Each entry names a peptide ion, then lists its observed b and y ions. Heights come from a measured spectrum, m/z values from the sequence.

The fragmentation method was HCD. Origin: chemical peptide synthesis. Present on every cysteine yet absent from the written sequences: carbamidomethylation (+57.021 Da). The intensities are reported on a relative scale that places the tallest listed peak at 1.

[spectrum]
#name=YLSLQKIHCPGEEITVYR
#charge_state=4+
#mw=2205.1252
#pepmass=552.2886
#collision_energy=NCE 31
(175.1190,0.130) y1; (269.6528,0.060) y4²⁺; (277.1547,0.160) b2; (338.1823,0.370) y2; (364.1867,0.080) b3; (437.2507,0.380) y3
(476.2431,0.010) b12³⁺; (532.2745,0.010) y9²⁺; (538.2984,1.000) y4; (572.3026,0.030) b9²⁺; (605.3293,0.010) b5; (649.3397,0.030) b11²⁺
(651.3824,0.130) y5; (713.8610,0.170) b12²⁺; (778.3823,0.330) b13²⁺; (780.4250,0.060) y6; (834.9243,0.010) b14²⁺; (846.5084,0.030) b7
(983.5673,0.030) b8; (1063.5419,0.010) y9; (1143.5979,0.050) b9

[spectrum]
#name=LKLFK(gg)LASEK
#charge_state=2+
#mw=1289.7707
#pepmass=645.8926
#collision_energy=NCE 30
(147.1128,0.130) y1; (242.1863,0.350) b2; (276.1554,0.060) y2; (355.2704,0.150) b3; (363.1874,0.170) y3; (434.2245,0.160) y4
(525.3031,0.060) y8²⁺; (547.3086,0.140) y5; (589.3506,0.480) y9²⁺; (744.4767,0.060) b5; (789.4465,0.230) y6; (857.5607,0.050) b6
(928.5978,0.090) b7; (936.5149,0.560) y7; (1015.6299,0.050) b8; (1049.5990,1.000) y8; (1144.6725,0.080) b9

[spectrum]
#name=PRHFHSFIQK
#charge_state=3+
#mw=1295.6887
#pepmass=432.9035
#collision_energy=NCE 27
(147.1128,0.719) y1; (275.1714,0.156) y2; (338.1773,0.406) b5²⁺; (380.2110,0.312) y6²⁺; (381.6934,0.688) b6²⁺; (391.2201,0.188) b3
(455.2275,1.000) b7²⁺; (511.7696,0.375) b8²⁺; (535.3239,0.219) y4; (538.2885,0.438) b4; (575.7989,0.250) b9²⁺; (622.3559,0.438) y5

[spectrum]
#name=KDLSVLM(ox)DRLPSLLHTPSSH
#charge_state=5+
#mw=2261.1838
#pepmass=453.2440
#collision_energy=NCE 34
(156.0768,1.000) y1; (214.1004,0.070) y4²⁺; (243.1088,0.270) y2; (244.1292,0.280) b2; (330.1408,0.140) y3; (333.1537,0.280) y6²⁺
(357.2133,0.200) b3; (389.6957,0.050) y7²⁺; (427.1936,0.720) y4; (444.2453,0.430) b4; (446.2378,0.040) y8²⁺; (487.2599,0.060) y13³⁺
(489.7538,0.040) y9²⁺; (528.2413,0.370) y5; (536.2717,0.170) y14³⁺; (537.7842,0.060) b9²⁺; (543.3137,0.550) b5; (573.9664,0.110) y15³⁺
(594.3263,0.030) b10²⁺; (594.8222,0.020) y11²⁺; (656.3978,0.060) b6; (665.3002,0.180) y6; (730.3862,0.030) y13²⁺; (778.3842,0.040) y7
(803.9039,0.020) y14²⁺

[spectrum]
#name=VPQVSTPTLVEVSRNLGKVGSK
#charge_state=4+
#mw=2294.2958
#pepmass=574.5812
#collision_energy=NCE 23
(147.1128,0.018) y1; (197.1284,0.091) b2; (325.1870,0.073) b3; (424.2554,0.073) b4; (425.2456,0.091) y12³⁺; (458.2684,0.345) y13³⁺
(495.9631,0.182) y14³⁺; (511.2875,0.055) b5; (523.3093,0.127) y10²⁺; (561.9966,0.418) y16³⁺; (572.8435,0.418) y11²⁺; (595.6791,0.036) y17³⁺
(612.3351,0.146) b6; (624.6898,0.055) y18³⁺; (637.3647,1.000) y12²⁺; (657.7126,0.055) y19³⁺; (686.8990,0.727) y13²⁺; (700.3988,0.091) y20³⁺
(732.7498,0.091) y21³⁺; (743.4410,0.218) y14²⁺; (793.9648,0.073) y15²⁺; (804.4412,0.036) b15²⁺; (810.4356,0.182) b8; (842.4912,0.091) y16²⁺
(923.5197,0.146) b9

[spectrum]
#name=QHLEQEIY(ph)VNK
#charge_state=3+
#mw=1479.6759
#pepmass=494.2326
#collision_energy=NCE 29
(147.1128,0.130) y1; (254.6293,0.010) b4²⁺; (261.1557,0.220) y2; (266.1248,0.090) b2; (318.6586,0.070) b5²⁺; (358.6726,0.160) y5²⁺
(360.2242,0.150) y3; (379.2088,0.110) b3; (383.1799,0.020) b6²⁺; (508.2514,0.180) b4; (603.2538,1.000) y4; (636.3100,0.140) b5
(716.3379,0.410) y5; (765.3526,0.230) b6; (845.3804,0.070) y6; (878.4366,0.020) b7

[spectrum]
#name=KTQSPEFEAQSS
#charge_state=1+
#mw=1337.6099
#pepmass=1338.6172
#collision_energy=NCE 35
(106.0499,0.032) y1; (230.1499,0.074) b2; (321.1405,0.096) y3; (358.2085,0.192) b3; (392.1776,0.064) y4; (445.2405,0.415) b4
(521.2202,0.117) y5; (542.2933,0.053) b5; (668.2886,0.096) y6; (671.3359,0.670) b6; (818.4043,0.564) b7; (894.3840,1.000) y8
(947.4469,0.776) b8; (981.4160,0.213) y9; (1018.4840,0.585) b9; (1146.5426,0.500) b10; (1233.5746,0.192) b11

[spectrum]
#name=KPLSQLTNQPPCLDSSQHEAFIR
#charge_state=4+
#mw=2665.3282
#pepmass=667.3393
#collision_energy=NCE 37
(175.1190,0.380) y1; (226.1550,0.130) b2; (288.2030,0.070) y2; (339.2391,0.150) b3; (384.7343,0.060) b7²⁺; (386.7086,0.110) y6²⁺
(435.2714,0.100) y3; (441.7558,0.120) b8²⁺; (505.7851,0.090) b9²⁺; (506.3085,0.410) y4; (520.5806,0.110) y13³⁺; (537.7700,0.190) y9²⁺
(552.9315,0.310) y14³⁺; (554.3297,0.380) b5; (595.2834,0.130) y10²⁺; (635.3511,0.470) y5; (651.8255,0.130) y11²⁺; (667.4138,0.540) b6
(731.8408,0.300) y12²⁺; (768.4614,0.260) b7; (772.4100,0.430) y6; (780.3672,0.860) y13²⁺; (828.8936,1.000) y14²⁺; (882.5043,0.170) b8
(900.4686,0.110) y7; (987.5007,0.180) y8; (1010.5629,0.220) b9; (1074.5327,0.340) y9; (1189.5596,0.360) y10; (1302.6437,0.240) y11
(1462.6743,0.090) y12; (1559.7271,0.070) y13

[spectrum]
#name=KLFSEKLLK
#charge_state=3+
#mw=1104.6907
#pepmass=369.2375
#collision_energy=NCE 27
(147.1128,0.561) y1; (187.1441,0.061) y3²⁺; (242.1863,0.106) b2; (251.1916,0.151) y4²⁺; (260.1969,0.303) y2; (359.2289,0.136) y6²⁺
(373.2809,0.439) y3; (389.2547,0.091) b3; (423.7578,0.182) b7²⁺; (432.7631,0.757) y7²⁺; (476.2867,0.076) b4; (480.2999,0.182) b8²⁺
(489.3051,0.833) y8²⁺; (501.3759,0.227) y4; (605.3293,0.227) b5; (630.4185,0.151) y5; (717.4505,1.000) y6; (733.4243,0.136) b6
(846.5084,0.167) b7; (864.5189,0.409) y7

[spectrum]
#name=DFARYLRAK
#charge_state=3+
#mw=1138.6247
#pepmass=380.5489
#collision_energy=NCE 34
(147.1128,0.040) y1; (218.1499,0.020) y2; (263.1026,0.020) b2; (325.7029,0.010) y5²⁺; (374.2510,0.050) y3; (403.7534,0.060) y6²⁺
(439.2720,1.000) y7²⁺; (461.7483,0.030) b7²⁺; (487.3351,0.050) y4; (490.2408,0.020) b4; (497.2669,0.010) b8²⁺; (512.8062,0.250) y8²⁺
(650.3984,0.070) y5

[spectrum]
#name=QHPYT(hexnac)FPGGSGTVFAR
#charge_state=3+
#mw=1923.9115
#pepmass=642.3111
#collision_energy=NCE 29
(175.1190,0.040) y1; (246.1561,0.010) y2; (266.1248,0.650) b2; (363.1775,0.040) b3; (393.2245,0.070) y3; (474.7485,0.310) y10²⁺
(492.2929,0.050) y4; (526.2408,0.020) b4; (593.3406,0.030) y5; (650.3621,0.100) y6; (737.3940,0.060) y7; (794.4155,0.090) y8
(851.4370,0.160) y9; (948.4897,1.000) y10; (1095.5582,0.220) y11